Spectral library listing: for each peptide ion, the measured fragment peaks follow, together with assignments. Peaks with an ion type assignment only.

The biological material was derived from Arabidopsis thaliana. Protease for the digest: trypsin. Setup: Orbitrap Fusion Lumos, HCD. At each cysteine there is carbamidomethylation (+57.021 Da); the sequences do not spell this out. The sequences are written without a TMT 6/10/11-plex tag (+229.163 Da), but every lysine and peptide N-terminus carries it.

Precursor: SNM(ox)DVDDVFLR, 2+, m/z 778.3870
120.081;3% [F immonium]
175.118;15% [y(1)]
230.169;20% [intact tag]
271.175;3% [y(2)-NH3]
317.201;4% [b(1)]
403.249;6% [a(2)]
534.338;19% [y(4)]
629.306;9% [b(4)-CH4SO]
649.364;11% [y(5)]
746.384;100% [y(6)-H2O]
843.399;7% [b(6)-CH4SO]
863.457;8% [y(7)]
958.426;17% [b(7)-CH4SO]
978.480;3% [y(8)]
1022.424;6% [b(7)]
1057.494;4% [b(8)-CH4SO]
1175.563;3% [y(10)-CH4SO]
Estimated probability: 0.99

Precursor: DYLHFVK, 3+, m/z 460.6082
110.071;93% [H immonium]
120.081;25% [F immonium]
136.076;8% [Y immonium]
219.149;12% [internal FV-CO]
230.170;12% [intact tag]
247.144;4% [internal FV]
251.150;2% [internal LH]
257.140;5% [internal HF-CO]
285.134;4% [internal HF]
345.197;19% [b(1)]
376.276;49% [y(1)]
379.706;26% [b(4) 2+]
380.240;6% [y(4) 2+]
414.214;3% [internal YLH]
453.240;3% [b(5) 2+]
475.345;59% [y(2)]
480.266;12% [a(2)]
508.261;59% [b(2)]
593.350;18% [a(3)]
621.345;100% [b(3)]
622.413;54% [y(3)]
730.409;4% [a(4)]
758.404;11% [b(4)]
759.473;4% [y(4)]
Estimated probability: 0.99

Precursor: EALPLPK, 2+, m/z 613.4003
230.170;35% [intact tag]
331.218;7% [a(1)]
359.213;21% [b(1)]
376.276;11% [y(1)]
402.255;9% [a(2)]
430.251;48% [b(2)]
473.329;100% [y(2)]
515.339;13% [a(3)]
543.335;57% [b(3)]
586.413;5% [y(3)]
640.387;9% [b(4)]
683.466;60% [y(4)]
725.475;6% [a(5)]
753.472;23% [b(5)]
796.550;8% [y(5)]
867.586;8% [y(6)]
Estimated probability: 0.99